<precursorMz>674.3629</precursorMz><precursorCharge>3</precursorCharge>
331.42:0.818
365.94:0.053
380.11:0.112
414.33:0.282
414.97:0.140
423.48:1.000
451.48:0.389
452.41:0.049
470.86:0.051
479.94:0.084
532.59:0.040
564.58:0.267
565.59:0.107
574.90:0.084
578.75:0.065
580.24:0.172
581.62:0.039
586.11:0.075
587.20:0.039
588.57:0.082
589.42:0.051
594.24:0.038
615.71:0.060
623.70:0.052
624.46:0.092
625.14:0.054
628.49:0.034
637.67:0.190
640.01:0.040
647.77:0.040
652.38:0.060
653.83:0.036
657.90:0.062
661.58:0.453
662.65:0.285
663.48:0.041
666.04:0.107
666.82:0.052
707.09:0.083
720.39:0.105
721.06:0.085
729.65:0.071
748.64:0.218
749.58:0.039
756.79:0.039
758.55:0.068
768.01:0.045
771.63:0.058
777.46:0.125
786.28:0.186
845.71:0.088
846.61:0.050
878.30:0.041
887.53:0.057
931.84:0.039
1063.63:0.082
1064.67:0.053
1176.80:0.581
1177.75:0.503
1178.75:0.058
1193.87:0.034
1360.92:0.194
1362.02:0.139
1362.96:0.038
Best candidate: FTC(cam)TVTHTDLPSPLK(tmtpro)
Reliability: 99%
Runners-up: -
Modifications: carbamidomethylation on C3 and a TMTpro tag on K15
Calculated monoisotopic mass: 2020.0624 Da
Precursor error: +2.2 ppm
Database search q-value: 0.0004
Neutral mass: 2020.067 Da
Marked peaks: {"y1 +K(tmtpro)": 451.48, "y2 +L": 564.58, "y3 +P": 661.58, "y3²⁺": 331.42, "y4 +S": 748.64, "y5 +P": 845.71, "y5²⁺": 423.48, "y6²⁺ +L": 479.94, "y10²⁺": 707.09, "y11²⁺ +V": 756.79, "b9": 1063.63, "b10 +L": 1176.80, "b11²⁺ +P": 637.67, "b13²⁺ +SP": 729.65, "b14²⁺ +L": 786.28, "b11-H2O²⁺": 628.49, "b13-H2O²⁺": 720.39, "y1 M+1": 452.41, "y2 M+1": 565.59, "y4 M+1": 749.58, "y5 M+1": 846.61, "b9 M+1": 1064.67, "b10 M+1": 1177.75}

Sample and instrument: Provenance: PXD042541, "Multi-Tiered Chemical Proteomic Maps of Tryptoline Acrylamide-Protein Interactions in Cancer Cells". The sample material stems from Homo sapiens. The sample: strain: Ramos; material: cells. The proteins had been digested by trypsin. The peptide ions were fragmented by CID. The fragment scans are low resolution (about ±0.5 m/z).